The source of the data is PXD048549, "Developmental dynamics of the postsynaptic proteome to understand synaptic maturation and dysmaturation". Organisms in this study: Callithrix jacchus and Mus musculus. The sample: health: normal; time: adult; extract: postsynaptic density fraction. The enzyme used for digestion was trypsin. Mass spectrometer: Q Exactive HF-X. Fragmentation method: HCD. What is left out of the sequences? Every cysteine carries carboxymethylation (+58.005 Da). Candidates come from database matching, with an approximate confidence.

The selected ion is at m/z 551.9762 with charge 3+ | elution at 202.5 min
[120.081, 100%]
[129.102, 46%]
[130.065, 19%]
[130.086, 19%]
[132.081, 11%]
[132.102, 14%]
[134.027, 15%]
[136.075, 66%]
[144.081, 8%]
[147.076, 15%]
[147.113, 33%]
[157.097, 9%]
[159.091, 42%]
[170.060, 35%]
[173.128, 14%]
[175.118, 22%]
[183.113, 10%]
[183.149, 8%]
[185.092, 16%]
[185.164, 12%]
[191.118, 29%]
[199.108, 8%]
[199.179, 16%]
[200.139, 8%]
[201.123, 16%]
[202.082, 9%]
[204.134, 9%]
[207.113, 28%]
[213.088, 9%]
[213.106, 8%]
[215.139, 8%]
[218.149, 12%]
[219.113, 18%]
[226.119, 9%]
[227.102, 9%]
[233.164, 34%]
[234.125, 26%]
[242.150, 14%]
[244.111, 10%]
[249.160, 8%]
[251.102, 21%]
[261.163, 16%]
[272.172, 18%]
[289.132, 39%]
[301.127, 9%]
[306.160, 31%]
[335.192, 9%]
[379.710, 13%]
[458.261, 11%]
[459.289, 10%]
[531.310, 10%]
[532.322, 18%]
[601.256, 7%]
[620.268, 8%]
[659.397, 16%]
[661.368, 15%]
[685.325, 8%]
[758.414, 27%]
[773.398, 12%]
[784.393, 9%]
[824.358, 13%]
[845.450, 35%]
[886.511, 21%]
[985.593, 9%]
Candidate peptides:
1. WFPTHVQVTVLQAK, 0.90
Cleavages seen: 6 of 13; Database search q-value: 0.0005; Residues whose order the peaks leave open: W1-H5, Q7-V8, T9-V10, L11-Q12
Explained peaks:
120.081  F immonium
129.102  y1-H2O
159.091  W immonium
147.113  y1
306.160  a2
886.511  y8
130.086  y1-NH3
201.123  y2-NH3
659.397  y6
218.149  y2
459.289  y4
985.593  y9
200.139  y2-H2O